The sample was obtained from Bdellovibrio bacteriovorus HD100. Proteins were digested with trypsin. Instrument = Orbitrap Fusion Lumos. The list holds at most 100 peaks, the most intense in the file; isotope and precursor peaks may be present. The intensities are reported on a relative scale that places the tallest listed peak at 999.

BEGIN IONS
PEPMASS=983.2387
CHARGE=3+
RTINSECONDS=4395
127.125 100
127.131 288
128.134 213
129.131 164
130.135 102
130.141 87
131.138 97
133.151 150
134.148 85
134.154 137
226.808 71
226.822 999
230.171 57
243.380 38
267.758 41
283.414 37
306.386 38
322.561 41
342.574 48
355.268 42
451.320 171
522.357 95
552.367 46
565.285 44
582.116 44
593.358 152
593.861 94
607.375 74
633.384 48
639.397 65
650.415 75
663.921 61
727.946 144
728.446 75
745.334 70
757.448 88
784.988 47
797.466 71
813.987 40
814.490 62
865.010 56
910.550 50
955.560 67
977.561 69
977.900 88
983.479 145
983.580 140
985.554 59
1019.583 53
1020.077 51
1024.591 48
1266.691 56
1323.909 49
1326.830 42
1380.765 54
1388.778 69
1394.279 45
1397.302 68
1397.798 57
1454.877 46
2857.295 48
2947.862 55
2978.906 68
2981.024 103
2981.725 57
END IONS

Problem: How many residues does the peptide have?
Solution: 19 residues long.

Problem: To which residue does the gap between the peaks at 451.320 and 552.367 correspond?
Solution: The step is 101.047; threonine (T) has residue mass 101.048 and matches it.

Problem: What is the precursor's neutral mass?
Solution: The neutral mass is 2946.694 Da, from (m/z − 1.00728) × 3.

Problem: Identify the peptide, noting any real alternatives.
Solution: {"[TMTpro]-AYK[TMTpro]EILQINGGNQLSASTK[TMTpro]": "99%"}

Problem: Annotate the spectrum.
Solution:
| m/z | ion |
|---|---|
| 451.320 | y1 |
| 552.367 | y2 |
| 639.397 | y3 |
| 797.466 | y5 |
| 910.550 | y6 |
| 1266.691 | y10 |
| 607.375 | b5²⁺ |
| 1326.830 | b6 |
| 663.921 | b6²⁺ |
| 1454.877 | b7 |
| 727.946 | b7²⁺ |
| 955.560 | b12²⁺ |
| 1019.583 | b13²⁺ |
| 977.561 | p-NH3³⁺ |
| 127.125 | reporter |
| 127.131 | reporter |
| 128.134 | reporter |
| 129.131 | reporter |
| 130.135 | reporter |
| 130.141 | reporter |
| 131.138 | reporter |
| 133.151 | reporter |
| 134.148 | reporter |
| 134.154 | reporter |
| 728.446 | b7²⁺ M+1 |
| 977.900 | p-NH3³⁺ M+1 |
| 1020.077 | b13²⁺ M+1 |

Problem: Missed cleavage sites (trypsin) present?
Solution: The sequence shows 1: after K3.

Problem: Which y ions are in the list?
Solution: y1, y2, y3, y5, y6 and y10.